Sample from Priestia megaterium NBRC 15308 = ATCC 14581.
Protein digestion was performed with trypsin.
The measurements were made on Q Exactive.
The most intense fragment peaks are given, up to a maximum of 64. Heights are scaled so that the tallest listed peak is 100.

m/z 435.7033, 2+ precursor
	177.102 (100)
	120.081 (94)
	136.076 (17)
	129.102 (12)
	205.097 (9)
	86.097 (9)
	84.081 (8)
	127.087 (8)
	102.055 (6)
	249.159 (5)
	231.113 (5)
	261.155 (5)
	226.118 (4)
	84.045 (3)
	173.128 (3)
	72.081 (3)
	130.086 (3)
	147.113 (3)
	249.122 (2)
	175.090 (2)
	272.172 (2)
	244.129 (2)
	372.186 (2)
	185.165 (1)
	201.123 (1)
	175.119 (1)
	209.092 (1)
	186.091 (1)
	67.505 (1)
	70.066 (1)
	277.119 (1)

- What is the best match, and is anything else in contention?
  #1 GFEFENK (strong, 85%)

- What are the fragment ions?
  [(177.102, "a2"), (120.081, "imm F"), (129.102, "y1-H2O"), (205.097, "b2"), (84.081, "imm K-NH3"), (102.055, "imm E"), (261.155, "y2"), (84.045, "imm E-H2O"), (130.086, "y1-NH3"), (147.113, "y1"), (249.122, "internal FE-CO"), (244.129, "y2-NH3"), (372.186, "y3-H2O"), (277.119, "internal FE")]

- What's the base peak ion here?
  Peak at m/z 177.102, assigned a2: the first 2 residues (GF), charge 1+, minus CO.

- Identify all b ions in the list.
  b2.

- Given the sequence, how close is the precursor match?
  The expected m/z is 435.7032, making the error +0.1 ppm.